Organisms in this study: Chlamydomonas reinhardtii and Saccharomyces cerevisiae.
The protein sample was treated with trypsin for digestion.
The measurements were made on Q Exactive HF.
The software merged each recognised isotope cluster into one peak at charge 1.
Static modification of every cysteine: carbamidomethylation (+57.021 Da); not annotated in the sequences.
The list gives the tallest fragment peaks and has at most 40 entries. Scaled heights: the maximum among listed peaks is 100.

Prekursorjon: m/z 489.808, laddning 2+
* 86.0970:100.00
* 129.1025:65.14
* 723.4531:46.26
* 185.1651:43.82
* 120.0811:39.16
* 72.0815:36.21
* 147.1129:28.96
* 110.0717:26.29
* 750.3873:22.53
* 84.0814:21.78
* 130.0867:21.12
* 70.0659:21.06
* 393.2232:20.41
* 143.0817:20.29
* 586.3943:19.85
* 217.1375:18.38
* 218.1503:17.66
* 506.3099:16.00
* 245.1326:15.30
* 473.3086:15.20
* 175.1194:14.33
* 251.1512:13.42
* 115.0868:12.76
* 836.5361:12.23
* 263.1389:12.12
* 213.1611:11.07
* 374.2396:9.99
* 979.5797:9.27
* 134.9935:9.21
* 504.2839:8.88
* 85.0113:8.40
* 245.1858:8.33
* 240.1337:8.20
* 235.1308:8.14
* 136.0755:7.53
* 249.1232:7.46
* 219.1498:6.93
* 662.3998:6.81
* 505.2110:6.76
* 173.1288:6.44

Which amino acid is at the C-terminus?
It is lysine (K).

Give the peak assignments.
147.1129: y(1)+ +K
218.1503: y(2)+ +A
374.2396: y(4)+ +GV
473.3086: y(5)+ +V
586.3943: y(6)+ +I
723.4531: y(7)+ +H
836.5361: y(8)+ +L
143.0817: b(1)+ +[Carbamyl]-V
393.2232: b(3)+ +LH
506.3099: b(4)+ +I
662.3998: b(6)+ +VG
129.1025: y(1)-H2O+
130.0867: y(1)-NH3+
115.0868: a(1)+
185.1651: int IV-CO
213.1611: int IV
251.1512: int LH
72.0815: imm(V)
84.0814: imm(K-NH3)
86.0970: imm(L/I)
110.0717: imm(H)

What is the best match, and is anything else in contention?
[Carbamyl]-VLHIVGVAK - fairly confident, 90%

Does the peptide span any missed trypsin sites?
Count: 0.

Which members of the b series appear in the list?
b1, b3, b4 and b6.

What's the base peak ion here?
The ion observed at m/z 86.0970 is imm(L/I). It represents the immonium ion of leucine or isoleucine.

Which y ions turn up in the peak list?
y1, y2, y4, y5, y6, y7 and y8.